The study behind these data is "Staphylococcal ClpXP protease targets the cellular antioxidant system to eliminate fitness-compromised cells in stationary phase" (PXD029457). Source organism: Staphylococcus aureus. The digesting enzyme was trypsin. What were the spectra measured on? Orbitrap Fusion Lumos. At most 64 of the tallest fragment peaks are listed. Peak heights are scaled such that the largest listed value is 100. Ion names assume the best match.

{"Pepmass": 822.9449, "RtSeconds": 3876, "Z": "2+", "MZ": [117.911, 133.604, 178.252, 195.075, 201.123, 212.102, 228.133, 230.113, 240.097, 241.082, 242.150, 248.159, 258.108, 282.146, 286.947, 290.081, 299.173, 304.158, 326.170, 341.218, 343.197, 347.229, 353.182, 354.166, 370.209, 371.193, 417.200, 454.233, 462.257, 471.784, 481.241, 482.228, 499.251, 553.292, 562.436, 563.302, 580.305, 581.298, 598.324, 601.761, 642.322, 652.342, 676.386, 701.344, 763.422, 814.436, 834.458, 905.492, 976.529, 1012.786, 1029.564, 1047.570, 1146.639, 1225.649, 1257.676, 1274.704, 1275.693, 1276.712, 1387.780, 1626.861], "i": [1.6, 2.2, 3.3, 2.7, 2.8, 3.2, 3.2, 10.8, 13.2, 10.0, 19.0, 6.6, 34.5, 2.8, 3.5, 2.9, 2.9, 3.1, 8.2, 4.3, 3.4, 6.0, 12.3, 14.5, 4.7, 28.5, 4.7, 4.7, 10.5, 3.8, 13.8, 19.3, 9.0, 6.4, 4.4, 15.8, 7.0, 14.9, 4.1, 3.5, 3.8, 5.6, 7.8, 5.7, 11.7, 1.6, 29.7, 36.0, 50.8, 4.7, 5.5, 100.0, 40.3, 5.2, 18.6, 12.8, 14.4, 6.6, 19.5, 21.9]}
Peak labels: 1047.570 -> y11; 976.529 -> y10; 1146.639 -> y12; 905.492 -> y9; 258.108 -> b2; 834.458 -> y8; 371.193 -> b3; 1387.780 -> y14; 482.228 -> b4-NH3; 242.150 -> IQ internal; 1257.676 -> y13-NH3; 563.302 -> y5; 581.298 -> b5-NH3; 354.166 -> b3-NH3; 481.241 -> b4-H2O; 240.097 -> b2-H2O; 1274.704 -> y13; 353.182 -> b3-H2O; 763.422 -> y7; 230.113 -> a2; 462.257 -> y4; 241.082 -> b2-NH3; 499.251 -> b4; 676.386 -> y6; 580.305 -> b5-H2O; 248.159 -> y2; 347.229 -> y3; 1029.564 -> y11-H2O; 370.209 -> QVAA internal; 417.200 -> SLTD internal; 341.218 -> IQV internal; 598.324 -> b5; 343.197 -> a3; 228.133 -> QV internal; 299.173 -> QVA internal; 201.123 -> SL internal; 814.436 -> precursor-NH3++
Match: QEIQVAAAASLTDVTK
Assignment confidence: 99%
Alternative assignments: n/a
Mods: none; Theoretical neutral mass: 1643.8730 Da; Precursor mass error: +1.4 ppm; Bonds covered: 13 of 15; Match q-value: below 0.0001